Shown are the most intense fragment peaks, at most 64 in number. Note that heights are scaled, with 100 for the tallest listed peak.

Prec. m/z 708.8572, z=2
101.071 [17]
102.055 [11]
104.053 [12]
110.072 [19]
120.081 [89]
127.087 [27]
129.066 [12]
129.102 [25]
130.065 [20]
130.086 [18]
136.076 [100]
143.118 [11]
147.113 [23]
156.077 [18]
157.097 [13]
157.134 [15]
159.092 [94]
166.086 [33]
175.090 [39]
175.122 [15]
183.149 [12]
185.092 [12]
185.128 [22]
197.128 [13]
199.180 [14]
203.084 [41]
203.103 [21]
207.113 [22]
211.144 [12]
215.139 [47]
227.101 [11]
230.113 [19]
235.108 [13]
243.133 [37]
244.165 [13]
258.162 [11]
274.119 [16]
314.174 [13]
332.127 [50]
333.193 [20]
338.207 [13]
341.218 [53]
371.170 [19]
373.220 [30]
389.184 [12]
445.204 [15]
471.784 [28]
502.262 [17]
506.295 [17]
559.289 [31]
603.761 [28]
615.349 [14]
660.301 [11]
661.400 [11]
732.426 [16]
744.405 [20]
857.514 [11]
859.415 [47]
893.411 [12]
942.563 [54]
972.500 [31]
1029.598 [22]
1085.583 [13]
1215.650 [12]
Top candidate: AMELIDELEPTR, probability 0.99
Mods: none
Chemical formula: C60H101N15O22S
Backbone bonds with an ion: 7 of 11
Fragment matches: 373.220 -> y_3+ +PTR, 502.262 -> y_4+ +E, 615.349 -> y_5+ +L, 859.415 -> y_7+ +DE, 972.500 -> y_8+ +I, 1085.583 -> y_9+ +L, 203.084 -> b_2+ +AM, 332.127 -> b_3+ +E, 175.090 -> a_2+, 102.055 -> imm(E), 104.053 -> imm(M)

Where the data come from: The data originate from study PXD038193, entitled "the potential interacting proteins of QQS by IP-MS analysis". Origin (species): Arabidopsis thaliana. Proteins were proteolysed with trypsin. Fragmentation was carried out by HCD, with LTQ as the instrument.